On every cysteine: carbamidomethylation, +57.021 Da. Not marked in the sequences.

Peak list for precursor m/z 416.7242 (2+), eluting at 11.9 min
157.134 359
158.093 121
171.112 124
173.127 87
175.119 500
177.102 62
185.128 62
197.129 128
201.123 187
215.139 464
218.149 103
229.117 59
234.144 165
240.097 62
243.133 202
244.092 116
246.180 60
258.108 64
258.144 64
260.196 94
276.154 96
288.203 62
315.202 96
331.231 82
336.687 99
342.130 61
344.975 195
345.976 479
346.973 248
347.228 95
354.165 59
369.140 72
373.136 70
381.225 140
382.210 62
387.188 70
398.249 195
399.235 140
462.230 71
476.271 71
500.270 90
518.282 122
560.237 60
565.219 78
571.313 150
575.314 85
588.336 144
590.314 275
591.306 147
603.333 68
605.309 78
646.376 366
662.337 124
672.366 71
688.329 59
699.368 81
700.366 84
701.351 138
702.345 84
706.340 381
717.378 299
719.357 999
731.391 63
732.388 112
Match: IENELSK (45%) / LGADETVK (35%) / another sequence or form (20%)
The evidence is split between these peptides.
Precursor neutral mass: 831.434 Da
Fragment assignments for the leading candidate:
  234.144 y2+
  347.228 y3+
  476.271 y4+
  590.314 y5+
  719.357 y6+
  243.133 b2+
  701.351 y6-H2O+
  215.139 a2+
  373.136 int(ENE)

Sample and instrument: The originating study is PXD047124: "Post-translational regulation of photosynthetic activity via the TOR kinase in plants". The sample was prepared from Nicotiana benthamiana. Experimental condition: material: leaf; treatment: biotin labelling; time: 2 h; extract: streptavidin enrichment of biotinylated proteins. Enzyme used for proteolysis: trypsin. Acquired on Q Exactive with HCD.